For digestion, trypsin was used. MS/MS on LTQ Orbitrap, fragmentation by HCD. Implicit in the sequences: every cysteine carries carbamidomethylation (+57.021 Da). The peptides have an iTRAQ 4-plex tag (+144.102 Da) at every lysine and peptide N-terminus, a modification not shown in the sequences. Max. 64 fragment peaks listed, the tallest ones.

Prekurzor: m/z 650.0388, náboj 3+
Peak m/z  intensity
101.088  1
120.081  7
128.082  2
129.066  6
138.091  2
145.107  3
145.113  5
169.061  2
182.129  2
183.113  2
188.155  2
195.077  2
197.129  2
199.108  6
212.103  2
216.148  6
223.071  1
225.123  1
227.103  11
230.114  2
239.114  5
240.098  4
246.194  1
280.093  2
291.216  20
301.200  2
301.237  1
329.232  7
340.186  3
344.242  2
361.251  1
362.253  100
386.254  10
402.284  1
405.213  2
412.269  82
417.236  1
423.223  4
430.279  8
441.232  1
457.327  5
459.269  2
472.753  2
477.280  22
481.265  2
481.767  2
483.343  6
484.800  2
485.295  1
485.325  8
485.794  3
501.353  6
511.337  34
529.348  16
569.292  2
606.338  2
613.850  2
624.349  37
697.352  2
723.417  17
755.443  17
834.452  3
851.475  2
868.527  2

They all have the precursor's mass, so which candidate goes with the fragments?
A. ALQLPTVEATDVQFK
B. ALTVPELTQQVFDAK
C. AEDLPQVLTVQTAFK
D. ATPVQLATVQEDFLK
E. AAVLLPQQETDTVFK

Select B (ALTVPELTQQVFDAK). Number of matched b and y ions: 3 for A, 12 for B, 2 for C, 2 for D and 3 for E.

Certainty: almost certain
Peaks accounted for: F immonium at 120.081 | a1 at 188.155 | VP internal at 197.129 | PE-CO internal at 199.108 | TQ-H2O internal at 212.103 | b1 at 216.148 | PE internal at 227.103 | TQ internal at 230.114 | y1 at 291.216 | a2 at 301.237 | b2 at 329.232 | PEL internal at 340.186 | y2-H2O at 344.242 | y2 at 362.253 | a3 at 402.284 | b3-H2O at 412.269 | y6-H2O 2+ at 417.236 | b3 at 430.279 | PELT internal at 441.232 | y3-H2O at 459.269 | y3 at 477.280 | y7-H2O 2+ at 481.265 | y7-H2O 2+ 13C at 481.767 | a4 at 501.353 | b4-H2O at 511.337 | b4 at 529.348 | PELTQ internal at 569.292 | y4-H2O at 606.338 | y4 at 624.349 | PELTQQ internal at 697.352 | y5 at 723.417 | b6 at 755.443 | y6-NH3 at 834.452 | y6 at 851.475 | b7 at 868.527